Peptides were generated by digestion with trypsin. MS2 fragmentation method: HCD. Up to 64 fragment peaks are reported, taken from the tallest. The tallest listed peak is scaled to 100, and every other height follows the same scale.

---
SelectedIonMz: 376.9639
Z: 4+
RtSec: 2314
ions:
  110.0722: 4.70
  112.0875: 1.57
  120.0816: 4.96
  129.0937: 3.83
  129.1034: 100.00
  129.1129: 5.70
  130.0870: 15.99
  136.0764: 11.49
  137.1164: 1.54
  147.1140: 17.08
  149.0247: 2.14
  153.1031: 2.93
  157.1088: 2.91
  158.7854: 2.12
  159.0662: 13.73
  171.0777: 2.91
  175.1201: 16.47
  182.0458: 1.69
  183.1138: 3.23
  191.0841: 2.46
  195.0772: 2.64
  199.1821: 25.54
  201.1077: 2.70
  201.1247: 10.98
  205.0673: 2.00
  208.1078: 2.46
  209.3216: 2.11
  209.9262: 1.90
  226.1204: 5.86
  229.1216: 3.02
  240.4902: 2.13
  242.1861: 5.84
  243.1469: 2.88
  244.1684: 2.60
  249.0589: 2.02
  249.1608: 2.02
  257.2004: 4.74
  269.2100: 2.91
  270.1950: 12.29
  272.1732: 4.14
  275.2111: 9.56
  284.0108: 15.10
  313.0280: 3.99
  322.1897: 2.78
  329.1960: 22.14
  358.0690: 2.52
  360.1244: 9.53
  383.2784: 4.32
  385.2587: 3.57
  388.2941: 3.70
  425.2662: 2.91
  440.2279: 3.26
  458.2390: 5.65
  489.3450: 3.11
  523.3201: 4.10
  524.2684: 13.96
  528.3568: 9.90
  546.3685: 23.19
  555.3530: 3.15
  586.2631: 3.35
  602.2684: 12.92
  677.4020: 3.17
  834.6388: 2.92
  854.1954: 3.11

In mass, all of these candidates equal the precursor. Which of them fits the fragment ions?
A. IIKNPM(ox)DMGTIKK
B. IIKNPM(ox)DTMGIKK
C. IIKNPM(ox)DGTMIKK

The answer is A.

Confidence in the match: 0.90
Lower-ranked matches: IIKNPMDM(ox)GTIKK - 0.10
Fragment annotation (first sequence): 147.1140 -> y1 | 275.2111 -> y2 | 388.2941 -> y3 | 489.3450 -> y4 | 546.3685 -> y5 | 677.4020 -> y6 | 129.1034 -> y1-H2O | 130.0870 -> y1-NH3 | 257.2004 -> y2-H2O | 528.3568 -> y5-H2O | 199.1821 -> a2 | 360.1244 -> int PM(ox)D